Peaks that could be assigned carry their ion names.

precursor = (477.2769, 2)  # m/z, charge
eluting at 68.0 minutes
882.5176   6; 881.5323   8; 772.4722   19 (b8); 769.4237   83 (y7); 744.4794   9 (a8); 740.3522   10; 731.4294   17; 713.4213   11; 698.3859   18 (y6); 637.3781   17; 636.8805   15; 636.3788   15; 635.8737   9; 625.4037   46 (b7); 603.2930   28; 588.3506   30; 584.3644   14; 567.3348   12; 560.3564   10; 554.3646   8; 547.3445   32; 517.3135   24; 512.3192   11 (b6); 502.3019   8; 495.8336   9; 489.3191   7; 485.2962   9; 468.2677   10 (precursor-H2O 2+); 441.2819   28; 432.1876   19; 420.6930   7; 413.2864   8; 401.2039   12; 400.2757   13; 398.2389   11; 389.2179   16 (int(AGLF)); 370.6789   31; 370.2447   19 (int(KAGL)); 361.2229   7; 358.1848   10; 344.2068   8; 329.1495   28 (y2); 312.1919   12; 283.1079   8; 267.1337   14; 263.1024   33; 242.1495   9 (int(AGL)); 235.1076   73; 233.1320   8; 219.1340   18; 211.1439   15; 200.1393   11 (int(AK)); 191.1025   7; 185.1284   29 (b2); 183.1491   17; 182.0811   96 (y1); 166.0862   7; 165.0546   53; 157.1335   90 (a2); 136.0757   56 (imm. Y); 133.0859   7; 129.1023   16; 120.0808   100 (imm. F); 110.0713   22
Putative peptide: ALAKAGLFY [99%]
Calculated mass: 952.5382 Da
Precursor error: +1.1 ppm
Organism: Homo sapiens
Order not shown by the fragments: A1-L2, K4-G6

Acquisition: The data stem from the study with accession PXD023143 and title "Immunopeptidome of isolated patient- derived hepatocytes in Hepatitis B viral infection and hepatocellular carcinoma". Sample: Homo sapiens. The sample: extract: HLA-I bound peptides (immunoprecipitation). No enzymatic digestion preceded the measurement of these peptides. Mass spectrometer Orbitrap Fusion Lumos, fragmentation HCD.